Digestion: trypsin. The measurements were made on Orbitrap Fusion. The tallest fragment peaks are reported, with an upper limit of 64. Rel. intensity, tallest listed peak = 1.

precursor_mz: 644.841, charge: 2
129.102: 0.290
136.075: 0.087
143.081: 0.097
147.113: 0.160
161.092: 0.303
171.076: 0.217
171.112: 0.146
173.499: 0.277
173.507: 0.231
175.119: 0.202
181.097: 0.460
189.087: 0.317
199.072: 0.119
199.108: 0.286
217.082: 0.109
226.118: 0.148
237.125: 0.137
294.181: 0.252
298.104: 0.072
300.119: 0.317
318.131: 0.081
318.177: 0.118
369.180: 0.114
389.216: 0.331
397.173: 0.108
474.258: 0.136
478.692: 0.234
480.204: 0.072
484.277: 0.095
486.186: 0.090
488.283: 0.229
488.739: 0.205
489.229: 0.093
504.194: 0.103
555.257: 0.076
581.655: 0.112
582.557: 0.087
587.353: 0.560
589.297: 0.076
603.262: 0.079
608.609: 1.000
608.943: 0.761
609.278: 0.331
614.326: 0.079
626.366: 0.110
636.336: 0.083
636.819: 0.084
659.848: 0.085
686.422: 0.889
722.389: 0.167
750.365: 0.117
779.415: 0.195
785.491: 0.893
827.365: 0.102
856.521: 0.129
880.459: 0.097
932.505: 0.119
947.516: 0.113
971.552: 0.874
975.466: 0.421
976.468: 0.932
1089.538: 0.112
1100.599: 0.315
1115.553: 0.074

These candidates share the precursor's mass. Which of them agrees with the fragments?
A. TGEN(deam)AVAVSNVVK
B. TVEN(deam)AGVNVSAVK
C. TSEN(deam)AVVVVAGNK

(C)
Matched b and y ions per candidate: 1 for A, 1 for B and 15 for C.

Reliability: 99%
Peak annotations: [(785.491, "y8"), (686.422, "y7"), (971.552, "y10"), (587.353, "y6"), (389.216, "y4"), (300.119, "b3-H2O"), (189.087, "b2"), (1100.599, "y11"), (161.092, "a2"), (129.102, "y1-H2O"), (294.181, "y6²⁺"), (488.283, "y5"), (171.076, "b2-H2O"), (147.113, "y1"), (171.112, "internal AV"), (856.521, "y9"), (199.072, "internal SE-H2O"), (318.177, "y3"), (217.082, "internal SE"), (504.194, "b5"), (486.186, "b5-H2O"), (636.336, "parent-NH3²⁺"), (318.131, "b3"), (603.262, "b6")]